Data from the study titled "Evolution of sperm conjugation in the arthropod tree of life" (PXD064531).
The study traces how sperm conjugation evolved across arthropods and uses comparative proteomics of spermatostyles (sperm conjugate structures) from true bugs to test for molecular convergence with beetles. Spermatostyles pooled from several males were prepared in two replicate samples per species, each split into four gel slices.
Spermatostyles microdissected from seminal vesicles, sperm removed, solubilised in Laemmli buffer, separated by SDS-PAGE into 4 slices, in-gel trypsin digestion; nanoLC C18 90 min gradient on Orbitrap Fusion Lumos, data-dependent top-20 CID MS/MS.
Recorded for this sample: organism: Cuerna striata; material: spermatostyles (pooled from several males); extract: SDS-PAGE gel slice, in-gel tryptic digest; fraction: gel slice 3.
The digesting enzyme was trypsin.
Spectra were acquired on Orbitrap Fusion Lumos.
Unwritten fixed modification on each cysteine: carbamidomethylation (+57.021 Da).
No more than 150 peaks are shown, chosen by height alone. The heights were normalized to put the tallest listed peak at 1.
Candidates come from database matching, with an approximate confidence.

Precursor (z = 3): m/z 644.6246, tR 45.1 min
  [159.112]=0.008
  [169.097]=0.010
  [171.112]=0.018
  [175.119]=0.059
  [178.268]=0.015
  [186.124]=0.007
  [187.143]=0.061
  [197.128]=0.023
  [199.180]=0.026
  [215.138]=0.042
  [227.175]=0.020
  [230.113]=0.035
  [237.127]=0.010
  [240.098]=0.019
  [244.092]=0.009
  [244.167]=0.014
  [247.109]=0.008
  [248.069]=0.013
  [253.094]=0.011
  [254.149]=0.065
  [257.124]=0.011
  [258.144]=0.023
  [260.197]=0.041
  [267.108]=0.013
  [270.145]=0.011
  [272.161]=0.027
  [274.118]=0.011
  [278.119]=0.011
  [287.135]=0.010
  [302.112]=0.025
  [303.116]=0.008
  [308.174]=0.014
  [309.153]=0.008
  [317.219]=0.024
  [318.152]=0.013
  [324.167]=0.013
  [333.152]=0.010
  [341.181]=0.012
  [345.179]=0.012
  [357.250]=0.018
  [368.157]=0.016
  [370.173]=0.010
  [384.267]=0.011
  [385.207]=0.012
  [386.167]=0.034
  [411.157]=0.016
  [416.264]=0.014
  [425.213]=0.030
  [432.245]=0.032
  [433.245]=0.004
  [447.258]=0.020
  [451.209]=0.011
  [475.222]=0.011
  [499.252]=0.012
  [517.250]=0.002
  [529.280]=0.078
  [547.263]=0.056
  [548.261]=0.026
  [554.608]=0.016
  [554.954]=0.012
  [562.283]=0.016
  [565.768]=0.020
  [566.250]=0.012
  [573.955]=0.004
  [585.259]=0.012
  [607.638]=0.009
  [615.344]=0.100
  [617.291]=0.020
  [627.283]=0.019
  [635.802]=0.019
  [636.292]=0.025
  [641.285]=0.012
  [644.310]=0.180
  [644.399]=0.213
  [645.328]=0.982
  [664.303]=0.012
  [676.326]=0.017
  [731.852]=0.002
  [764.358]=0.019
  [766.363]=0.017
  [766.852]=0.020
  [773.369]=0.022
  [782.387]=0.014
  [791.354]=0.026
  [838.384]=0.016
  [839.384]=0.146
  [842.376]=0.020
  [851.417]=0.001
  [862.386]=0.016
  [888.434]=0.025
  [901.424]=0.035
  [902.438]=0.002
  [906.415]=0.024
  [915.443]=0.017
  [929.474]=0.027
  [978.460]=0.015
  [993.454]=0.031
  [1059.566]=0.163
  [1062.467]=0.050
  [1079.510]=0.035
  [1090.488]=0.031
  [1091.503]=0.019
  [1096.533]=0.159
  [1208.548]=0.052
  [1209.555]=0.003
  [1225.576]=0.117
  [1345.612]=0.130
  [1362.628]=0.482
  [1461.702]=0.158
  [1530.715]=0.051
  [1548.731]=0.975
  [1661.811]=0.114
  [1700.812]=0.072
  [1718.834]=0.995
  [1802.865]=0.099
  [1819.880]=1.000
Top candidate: AQGAQEQEPSMCPAGGSVK
Posterior probability: 0.90
Bond coverage: 7 of 18; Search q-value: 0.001; Order taken from the database: A1-G3, A4-E6, Q7-E8, M11-C12, P13-A14, G15-K19
Peak identities: 447.258: y5, 615.344: y7, 308.174: y7++, 906.415: y9, 993.454: y10, 1090.488: y11, 838.384: y16++, 257.124: b3, 585.259: b6, 842.376: b8, 240.098: b3-NH3